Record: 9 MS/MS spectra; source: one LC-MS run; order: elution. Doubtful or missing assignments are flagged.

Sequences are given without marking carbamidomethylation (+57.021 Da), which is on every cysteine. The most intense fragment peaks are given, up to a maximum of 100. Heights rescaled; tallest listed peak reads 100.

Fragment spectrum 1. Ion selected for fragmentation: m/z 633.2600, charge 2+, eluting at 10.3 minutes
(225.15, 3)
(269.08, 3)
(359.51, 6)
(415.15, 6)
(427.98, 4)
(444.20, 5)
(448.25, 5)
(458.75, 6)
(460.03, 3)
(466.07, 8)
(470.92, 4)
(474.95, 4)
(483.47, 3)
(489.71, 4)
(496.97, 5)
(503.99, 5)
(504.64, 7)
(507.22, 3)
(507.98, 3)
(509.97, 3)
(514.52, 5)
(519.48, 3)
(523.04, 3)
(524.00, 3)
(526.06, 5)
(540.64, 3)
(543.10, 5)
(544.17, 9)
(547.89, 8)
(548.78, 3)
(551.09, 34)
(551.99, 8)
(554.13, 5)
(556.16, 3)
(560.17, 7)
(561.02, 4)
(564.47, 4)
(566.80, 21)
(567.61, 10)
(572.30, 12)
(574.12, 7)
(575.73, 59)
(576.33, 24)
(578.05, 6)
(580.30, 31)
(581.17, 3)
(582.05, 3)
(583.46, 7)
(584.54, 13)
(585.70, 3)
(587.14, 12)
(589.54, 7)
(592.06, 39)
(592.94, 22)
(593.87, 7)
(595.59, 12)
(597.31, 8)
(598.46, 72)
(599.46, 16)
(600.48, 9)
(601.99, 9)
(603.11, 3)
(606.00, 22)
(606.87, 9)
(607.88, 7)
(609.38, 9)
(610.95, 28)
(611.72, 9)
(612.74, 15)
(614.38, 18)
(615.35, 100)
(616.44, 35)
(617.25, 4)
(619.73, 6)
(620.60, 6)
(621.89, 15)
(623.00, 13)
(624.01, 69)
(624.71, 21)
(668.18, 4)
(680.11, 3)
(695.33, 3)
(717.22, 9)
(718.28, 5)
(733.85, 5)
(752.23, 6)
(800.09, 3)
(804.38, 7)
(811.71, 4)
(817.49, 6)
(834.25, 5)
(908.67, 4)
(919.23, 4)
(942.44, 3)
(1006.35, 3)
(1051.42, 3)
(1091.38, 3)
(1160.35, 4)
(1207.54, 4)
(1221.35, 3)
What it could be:
1. DGSSDSHNYQR 90%
Mods: none
Matched intensity: 21%
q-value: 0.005
Order not fixed by the main ion series: G2-S3, S4-D5, Y9-Q10
Fragment ions: [(466.07, "y(3)"), (580.30, "y(4)"), (717.22, "y(5)"), (804.38, "y(6)"), (1006.35, "y(8)"), (575.73, "y(10)++"), (1091.38, "b(10)"), (448.25, "y(3)-H2O"), (566.80, "y(10)-H2O++"), (444.20, "b(5)-H2O"), (668.18, "b(7)-H2O"), (624.01, "precursor-H2O++"), (581.17, "y(4) isotope"), (718.28, "y(5) isotope")]

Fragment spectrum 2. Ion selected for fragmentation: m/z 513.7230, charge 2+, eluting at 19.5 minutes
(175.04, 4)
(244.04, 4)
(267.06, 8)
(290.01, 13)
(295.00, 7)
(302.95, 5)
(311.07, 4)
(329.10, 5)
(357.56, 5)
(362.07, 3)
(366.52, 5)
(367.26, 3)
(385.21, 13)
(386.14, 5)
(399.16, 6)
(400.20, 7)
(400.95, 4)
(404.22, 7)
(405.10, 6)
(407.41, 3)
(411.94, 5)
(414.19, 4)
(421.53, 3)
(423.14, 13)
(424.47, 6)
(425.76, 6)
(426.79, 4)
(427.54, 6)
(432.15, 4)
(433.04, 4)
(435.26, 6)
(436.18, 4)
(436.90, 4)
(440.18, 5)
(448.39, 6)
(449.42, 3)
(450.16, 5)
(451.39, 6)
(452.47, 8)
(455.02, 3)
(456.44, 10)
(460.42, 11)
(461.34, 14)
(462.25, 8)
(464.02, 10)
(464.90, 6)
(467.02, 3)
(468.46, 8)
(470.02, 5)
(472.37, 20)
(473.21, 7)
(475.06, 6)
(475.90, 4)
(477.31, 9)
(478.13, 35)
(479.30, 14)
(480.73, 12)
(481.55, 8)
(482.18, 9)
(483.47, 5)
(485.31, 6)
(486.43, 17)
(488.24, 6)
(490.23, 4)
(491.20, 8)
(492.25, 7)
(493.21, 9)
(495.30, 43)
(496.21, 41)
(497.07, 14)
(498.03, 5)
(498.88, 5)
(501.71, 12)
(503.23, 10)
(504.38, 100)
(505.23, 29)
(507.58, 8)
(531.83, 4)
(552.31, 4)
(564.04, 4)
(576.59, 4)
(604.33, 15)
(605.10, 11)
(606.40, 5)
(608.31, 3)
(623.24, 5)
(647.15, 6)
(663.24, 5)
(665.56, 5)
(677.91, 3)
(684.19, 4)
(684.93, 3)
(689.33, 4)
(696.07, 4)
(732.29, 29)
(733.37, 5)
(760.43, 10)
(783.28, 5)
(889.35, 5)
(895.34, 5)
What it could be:
1. MYQEACPK 75%
2. none of these 25%
Fragment ions: [(244.04, "y(2)"), (404.22, "y(3)"), (604.33, "y(5)"), (732.29, "y(6)"), (895.34, "y(7)"), (295.00, "b(2)"), (423.14, "b(3)"), (552.31, "b(4)"), (623.24, "b(5)"), (783.28, "b(6)"), (267.06, "a(2)"), (504.38, "precursor-H2O++"), (733.37, "y(6) isotope")]

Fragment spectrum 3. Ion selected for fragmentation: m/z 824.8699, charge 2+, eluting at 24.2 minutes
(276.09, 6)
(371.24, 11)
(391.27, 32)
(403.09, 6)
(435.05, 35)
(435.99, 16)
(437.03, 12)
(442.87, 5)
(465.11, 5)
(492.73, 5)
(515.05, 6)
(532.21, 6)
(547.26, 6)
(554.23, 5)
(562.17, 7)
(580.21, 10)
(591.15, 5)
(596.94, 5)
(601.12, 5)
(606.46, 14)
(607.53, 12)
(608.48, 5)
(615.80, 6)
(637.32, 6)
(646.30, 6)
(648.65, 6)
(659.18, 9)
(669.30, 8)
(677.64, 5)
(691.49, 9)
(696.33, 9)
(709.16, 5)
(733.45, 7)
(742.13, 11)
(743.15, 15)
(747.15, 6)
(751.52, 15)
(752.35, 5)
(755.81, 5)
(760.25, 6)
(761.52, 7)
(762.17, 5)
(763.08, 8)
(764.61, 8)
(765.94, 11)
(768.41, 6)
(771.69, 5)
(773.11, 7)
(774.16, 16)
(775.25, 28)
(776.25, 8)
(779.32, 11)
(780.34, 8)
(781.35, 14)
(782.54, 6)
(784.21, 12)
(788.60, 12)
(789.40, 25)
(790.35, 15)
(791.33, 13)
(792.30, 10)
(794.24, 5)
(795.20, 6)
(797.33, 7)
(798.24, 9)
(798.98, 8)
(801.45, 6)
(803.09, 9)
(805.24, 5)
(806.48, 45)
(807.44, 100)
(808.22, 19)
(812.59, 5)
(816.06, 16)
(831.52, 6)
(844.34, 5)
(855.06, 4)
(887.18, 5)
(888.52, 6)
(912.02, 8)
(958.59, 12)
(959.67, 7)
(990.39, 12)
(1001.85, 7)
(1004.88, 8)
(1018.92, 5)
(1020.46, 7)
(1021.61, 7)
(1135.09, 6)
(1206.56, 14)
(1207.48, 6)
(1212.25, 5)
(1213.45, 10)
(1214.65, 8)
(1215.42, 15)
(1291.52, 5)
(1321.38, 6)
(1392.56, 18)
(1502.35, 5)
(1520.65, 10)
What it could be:
1. KQADTDAYTYSEEK 70%
2. none of these 30%
Fragment ions: [(276.09, "y(2)"), (990.39, "y(8)"), (1206.56, "y(10)"), (1321.38, "y(11)"), (1392.56, "y(12)"), (1520.65, "y(13)"), (659.18, "b(6)"), (637.32, "y(5)-H2O"), (816.06, "precursor-H2O++"), (1207.48, "y(10) isotope")]

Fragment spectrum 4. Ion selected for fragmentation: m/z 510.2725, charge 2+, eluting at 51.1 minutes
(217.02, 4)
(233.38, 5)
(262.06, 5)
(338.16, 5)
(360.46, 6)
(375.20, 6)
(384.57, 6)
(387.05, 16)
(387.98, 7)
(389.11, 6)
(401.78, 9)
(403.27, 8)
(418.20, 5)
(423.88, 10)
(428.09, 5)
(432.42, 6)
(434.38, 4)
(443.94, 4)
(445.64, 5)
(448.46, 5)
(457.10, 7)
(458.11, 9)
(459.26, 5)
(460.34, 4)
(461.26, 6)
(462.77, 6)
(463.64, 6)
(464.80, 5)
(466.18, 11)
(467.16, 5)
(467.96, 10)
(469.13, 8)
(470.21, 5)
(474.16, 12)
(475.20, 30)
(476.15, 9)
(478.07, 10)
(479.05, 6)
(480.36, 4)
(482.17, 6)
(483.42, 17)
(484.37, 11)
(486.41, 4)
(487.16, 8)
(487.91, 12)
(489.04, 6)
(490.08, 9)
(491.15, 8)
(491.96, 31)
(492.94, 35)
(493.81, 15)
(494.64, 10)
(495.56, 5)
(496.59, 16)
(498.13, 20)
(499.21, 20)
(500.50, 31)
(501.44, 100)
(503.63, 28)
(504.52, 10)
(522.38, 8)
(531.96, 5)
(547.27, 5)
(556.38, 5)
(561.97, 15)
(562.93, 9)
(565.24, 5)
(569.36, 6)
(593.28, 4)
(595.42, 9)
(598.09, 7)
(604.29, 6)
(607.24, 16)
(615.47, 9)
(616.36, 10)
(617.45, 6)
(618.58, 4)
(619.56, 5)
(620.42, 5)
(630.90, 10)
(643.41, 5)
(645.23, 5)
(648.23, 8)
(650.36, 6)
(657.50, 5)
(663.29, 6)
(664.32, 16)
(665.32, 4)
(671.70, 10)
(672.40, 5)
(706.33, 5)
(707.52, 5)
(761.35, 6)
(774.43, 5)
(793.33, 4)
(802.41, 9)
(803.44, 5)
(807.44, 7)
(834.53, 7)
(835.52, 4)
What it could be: no reliable match

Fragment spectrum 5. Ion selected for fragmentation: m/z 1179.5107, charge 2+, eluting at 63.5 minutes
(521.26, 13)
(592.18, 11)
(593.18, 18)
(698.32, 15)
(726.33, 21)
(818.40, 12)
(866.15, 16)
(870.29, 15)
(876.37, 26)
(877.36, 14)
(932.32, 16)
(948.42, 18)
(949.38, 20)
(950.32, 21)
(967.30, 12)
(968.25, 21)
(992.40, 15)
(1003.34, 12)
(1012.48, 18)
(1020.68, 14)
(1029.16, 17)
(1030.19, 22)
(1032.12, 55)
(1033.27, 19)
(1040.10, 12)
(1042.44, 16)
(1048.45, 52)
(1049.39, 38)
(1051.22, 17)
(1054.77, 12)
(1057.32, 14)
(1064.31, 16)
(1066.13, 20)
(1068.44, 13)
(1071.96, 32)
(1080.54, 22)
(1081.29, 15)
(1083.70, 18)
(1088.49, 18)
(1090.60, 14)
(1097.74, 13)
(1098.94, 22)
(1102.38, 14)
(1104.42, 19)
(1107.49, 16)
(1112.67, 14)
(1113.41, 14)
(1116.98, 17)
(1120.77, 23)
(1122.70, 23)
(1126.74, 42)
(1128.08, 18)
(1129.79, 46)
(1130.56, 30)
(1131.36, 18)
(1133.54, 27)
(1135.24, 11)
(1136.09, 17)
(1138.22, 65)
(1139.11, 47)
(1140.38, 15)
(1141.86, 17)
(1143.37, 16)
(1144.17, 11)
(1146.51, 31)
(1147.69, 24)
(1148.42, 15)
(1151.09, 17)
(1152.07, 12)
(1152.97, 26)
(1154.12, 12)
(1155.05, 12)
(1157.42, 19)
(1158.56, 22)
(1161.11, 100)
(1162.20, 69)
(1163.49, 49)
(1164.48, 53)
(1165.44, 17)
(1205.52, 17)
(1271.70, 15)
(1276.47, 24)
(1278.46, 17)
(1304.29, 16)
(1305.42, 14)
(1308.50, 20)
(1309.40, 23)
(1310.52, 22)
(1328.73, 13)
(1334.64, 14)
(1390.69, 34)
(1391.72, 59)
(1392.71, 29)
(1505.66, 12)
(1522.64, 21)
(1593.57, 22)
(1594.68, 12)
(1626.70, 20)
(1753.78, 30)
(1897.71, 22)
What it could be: none found

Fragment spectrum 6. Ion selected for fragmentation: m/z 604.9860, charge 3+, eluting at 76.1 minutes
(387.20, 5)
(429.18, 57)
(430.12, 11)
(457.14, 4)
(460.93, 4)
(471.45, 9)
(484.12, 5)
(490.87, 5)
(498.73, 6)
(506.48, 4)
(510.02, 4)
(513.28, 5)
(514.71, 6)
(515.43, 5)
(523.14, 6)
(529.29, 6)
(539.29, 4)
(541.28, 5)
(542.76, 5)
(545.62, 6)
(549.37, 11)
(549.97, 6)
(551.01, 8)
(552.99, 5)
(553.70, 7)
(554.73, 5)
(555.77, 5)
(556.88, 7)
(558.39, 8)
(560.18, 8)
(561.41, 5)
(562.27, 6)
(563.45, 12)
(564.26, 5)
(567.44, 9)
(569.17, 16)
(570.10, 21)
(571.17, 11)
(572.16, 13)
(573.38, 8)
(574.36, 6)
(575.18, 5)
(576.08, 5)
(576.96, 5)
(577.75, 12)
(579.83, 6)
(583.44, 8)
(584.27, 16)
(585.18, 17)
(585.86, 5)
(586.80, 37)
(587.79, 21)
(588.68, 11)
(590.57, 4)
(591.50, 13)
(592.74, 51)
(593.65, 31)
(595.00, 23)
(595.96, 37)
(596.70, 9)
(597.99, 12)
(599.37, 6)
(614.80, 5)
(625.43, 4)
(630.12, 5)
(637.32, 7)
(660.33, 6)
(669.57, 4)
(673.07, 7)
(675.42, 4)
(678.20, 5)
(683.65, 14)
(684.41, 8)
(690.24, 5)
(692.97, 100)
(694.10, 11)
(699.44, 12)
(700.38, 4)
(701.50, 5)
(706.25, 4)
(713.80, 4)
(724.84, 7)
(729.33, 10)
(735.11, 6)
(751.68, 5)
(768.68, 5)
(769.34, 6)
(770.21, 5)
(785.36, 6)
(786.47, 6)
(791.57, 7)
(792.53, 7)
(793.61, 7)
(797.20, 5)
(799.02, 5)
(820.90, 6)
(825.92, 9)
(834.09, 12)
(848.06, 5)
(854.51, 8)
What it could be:
1. DSALQDVVLSSLRPGQQ 30%
2. none of these 70%
Fragment ions: [(429.18, "y(4)"), (585.18, "y(5)"), (592.74, "y(11)++"), (387.20, "b(4)"), (729.33, "b(7)"), (471.45, "b(9)++"), (692.97, "b(13)++"), (834.09, "b(16)++"), (549.37, "b(11)-H2O++"), (430.12, "y(4) isotope")]

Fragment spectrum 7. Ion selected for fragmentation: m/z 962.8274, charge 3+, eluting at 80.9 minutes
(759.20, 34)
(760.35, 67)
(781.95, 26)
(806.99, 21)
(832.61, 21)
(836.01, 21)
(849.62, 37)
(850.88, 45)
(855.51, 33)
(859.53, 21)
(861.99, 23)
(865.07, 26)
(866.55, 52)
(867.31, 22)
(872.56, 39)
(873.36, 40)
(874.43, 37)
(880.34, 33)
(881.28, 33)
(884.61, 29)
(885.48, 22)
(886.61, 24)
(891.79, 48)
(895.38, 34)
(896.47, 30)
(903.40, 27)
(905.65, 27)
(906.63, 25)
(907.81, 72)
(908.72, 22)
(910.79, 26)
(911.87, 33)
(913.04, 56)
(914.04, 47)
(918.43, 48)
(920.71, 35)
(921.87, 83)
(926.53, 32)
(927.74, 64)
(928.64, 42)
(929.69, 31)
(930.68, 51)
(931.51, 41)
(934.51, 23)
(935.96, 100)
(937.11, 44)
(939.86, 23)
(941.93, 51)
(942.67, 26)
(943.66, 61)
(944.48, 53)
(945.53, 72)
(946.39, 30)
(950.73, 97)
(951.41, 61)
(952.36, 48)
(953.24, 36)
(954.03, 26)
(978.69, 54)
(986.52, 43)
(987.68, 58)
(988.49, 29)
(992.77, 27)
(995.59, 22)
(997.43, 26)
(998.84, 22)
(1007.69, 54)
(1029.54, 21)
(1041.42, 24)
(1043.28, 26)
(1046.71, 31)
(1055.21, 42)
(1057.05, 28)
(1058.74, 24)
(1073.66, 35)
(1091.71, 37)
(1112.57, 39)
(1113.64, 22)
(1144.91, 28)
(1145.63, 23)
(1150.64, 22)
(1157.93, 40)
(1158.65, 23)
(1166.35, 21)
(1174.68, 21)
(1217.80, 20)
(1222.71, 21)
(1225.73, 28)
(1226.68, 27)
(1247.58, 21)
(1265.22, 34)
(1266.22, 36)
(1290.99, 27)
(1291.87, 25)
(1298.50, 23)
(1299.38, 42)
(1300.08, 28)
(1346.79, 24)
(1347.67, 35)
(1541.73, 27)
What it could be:
1. VVQLVNTTSDEELLSQGLSLNDDLQR 50%
2. none of these 50%
Fragment ions: [(760.35, "y(6)"), (873.36, "y(7)"), (1073.66, "y(9)"), (850.88, "y(15)++"), (1174.68, "y(21)++"), (855.51, "b(8)"), (942.67, "b(9)"), (1541.73, "b(14)"), (907.81, "b(17)++"), (1007.69, "b(19)++")]

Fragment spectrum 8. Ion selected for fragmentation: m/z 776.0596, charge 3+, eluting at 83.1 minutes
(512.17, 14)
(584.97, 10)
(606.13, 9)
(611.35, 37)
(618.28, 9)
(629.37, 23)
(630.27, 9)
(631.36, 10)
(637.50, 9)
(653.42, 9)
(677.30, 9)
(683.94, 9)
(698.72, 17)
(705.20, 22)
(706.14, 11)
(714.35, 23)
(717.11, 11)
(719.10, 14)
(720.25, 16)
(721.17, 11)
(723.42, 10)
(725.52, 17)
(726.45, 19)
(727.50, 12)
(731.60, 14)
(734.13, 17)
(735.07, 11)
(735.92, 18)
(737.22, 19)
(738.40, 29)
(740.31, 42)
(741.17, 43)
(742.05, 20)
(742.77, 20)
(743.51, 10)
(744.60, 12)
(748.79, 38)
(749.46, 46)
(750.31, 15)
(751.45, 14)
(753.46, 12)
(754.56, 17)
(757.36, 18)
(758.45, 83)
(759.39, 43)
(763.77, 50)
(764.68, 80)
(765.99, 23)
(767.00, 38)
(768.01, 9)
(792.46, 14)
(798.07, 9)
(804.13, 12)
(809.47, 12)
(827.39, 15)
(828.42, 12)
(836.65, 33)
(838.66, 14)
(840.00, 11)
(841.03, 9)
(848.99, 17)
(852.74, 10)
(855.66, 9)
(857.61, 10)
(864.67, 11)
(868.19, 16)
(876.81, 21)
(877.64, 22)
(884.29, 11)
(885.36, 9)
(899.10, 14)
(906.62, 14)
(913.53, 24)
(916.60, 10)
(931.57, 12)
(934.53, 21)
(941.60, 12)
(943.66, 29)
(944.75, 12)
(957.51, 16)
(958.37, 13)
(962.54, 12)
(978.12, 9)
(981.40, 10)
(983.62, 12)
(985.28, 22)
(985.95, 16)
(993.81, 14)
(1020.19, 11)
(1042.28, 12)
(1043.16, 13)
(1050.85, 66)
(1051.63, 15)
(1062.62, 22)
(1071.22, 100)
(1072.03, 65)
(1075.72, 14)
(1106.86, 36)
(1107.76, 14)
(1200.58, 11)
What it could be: unknown

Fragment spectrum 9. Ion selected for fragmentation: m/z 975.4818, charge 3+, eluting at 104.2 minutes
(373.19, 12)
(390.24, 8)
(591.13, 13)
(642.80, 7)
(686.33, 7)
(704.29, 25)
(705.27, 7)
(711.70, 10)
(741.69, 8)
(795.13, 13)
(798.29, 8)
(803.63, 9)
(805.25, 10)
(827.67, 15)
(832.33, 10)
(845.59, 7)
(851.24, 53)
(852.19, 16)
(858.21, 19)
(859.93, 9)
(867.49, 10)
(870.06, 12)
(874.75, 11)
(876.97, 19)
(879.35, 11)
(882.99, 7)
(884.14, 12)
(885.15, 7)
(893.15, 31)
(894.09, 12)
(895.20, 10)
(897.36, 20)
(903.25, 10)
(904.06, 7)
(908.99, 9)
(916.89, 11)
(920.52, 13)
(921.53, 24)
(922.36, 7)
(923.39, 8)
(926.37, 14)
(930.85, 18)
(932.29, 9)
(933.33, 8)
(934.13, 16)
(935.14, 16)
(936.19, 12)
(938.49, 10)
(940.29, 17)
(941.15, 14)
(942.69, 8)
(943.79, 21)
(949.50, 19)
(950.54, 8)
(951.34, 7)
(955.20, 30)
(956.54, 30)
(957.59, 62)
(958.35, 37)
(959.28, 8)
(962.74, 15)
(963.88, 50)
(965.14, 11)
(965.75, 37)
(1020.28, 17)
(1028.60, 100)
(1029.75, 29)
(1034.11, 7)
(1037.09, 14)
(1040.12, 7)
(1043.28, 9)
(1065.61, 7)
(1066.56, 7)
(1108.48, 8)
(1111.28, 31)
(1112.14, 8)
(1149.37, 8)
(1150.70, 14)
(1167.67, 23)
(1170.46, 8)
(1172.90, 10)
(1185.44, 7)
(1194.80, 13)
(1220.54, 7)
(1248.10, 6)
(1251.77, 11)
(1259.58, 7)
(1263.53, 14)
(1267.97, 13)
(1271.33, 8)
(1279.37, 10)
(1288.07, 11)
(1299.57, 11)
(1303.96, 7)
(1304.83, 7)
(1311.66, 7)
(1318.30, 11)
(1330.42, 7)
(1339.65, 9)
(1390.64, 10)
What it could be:
1. QLQSLQEGGSASGFVAEVATLFIDDADR 90%
Mods: none
Matched intensity: 23%
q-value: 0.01
Order not fixed by the main ion series: Q1-S12, G13-F14, V15-E17, V18-A19, T20-L21, D24-A26, D27-R28
Fragment ions: [(591.13, "y(5)"), (704.29, "y(6)"), (851.24, "y(7)"), (1065.61, "y(9)"), (870.06, "y(16)++"), (1390.64, "b(14)"), (845.59, "b(17)++"), (1111.28, "b(22)++"), (1167.67, "b(23)++"), (1318.30, "b(26)++"), (686.33, "y(6)-H2O"), (867.49, "b(8)-NH3"), (923.39, "b(9)-H2O"), (1028.60, "b(10) or b(21)-H2O++"), (705.27, "y(6) isotope"), (852.19, "y(7) isotope")]

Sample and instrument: Peptides were produced with trypsin as the protease. Fragmentation = CID. The fragment scans are low resolution (about ±0.5 m/z).